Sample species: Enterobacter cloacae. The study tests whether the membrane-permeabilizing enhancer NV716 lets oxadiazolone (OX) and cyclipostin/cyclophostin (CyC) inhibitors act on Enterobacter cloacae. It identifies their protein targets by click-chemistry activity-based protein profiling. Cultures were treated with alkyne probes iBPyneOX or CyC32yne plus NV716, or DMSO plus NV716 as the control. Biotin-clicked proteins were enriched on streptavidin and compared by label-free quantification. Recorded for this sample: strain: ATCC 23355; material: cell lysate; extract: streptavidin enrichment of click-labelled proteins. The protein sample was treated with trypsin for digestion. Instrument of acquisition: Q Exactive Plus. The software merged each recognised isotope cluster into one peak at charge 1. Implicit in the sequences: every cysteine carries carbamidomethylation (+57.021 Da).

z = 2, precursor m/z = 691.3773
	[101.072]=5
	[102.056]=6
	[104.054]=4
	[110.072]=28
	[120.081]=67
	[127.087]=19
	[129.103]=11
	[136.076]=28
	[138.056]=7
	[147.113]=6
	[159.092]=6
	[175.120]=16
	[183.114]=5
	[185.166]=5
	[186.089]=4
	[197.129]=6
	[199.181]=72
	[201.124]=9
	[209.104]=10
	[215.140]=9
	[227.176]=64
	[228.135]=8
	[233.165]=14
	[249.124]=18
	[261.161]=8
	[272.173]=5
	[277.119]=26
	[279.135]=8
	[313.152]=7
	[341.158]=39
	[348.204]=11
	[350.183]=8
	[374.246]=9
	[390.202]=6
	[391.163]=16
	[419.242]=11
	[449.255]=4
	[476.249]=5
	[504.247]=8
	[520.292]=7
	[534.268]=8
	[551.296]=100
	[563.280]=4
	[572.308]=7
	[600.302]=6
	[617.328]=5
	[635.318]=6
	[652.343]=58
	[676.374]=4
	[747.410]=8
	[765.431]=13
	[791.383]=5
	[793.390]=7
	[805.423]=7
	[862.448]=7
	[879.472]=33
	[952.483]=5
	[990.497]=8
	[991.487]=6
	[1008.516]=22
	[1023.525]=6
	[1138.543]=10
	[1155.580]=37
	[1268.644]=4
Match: ILFENLTPLHAN - very strong, 99%
Mods: none
Elemental formula: C64H100N16O18
Mass error: -0.1 ppm
Cleavages seen: 7 of 11
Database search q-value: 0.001
Source protein: Transcription termination factor Rho (rho, A0A6S5KHF2)
Observed mass: 1380.740 Da
Order not shown by the fragments: P8-L9, H10-N12
Peak annotations:
  102.056 immonium E
  110.072 immonium H
  120.081 immonium F
  186.089 y2-H2O
  197.129 internal LT-H2O
  199.181 a2
  209.104 internal HA
  215.140 internal LT
  227.176 b2
  228.135 internal NL
  233.165 internal LF-CO
  249.124 internal FE-CO
  261.161 internal LF
  277.119 internal FE
  341.158 y3
  348.204 internal PLH
  374.246 b3
  390.202 internal LFE
  391.163 internal FEN
  419.242 internal PLHA
  449.255 internal TPLH
  504.247 internal LFEN
  534.268 y5-NH3
  551.296 y5
  600.302 b5-NH3
  617.328 b5
  635.318 y6-NH3
  652.343 y6
  747.410 y7-H2O
  765.431 y7
  862.448 y8-NH3
  879.472 y8
  990.497 y9-H2O
  991.487 y9-NH3
  1008.516 y9
  1138.543 y10-NH3
  1155.580 y10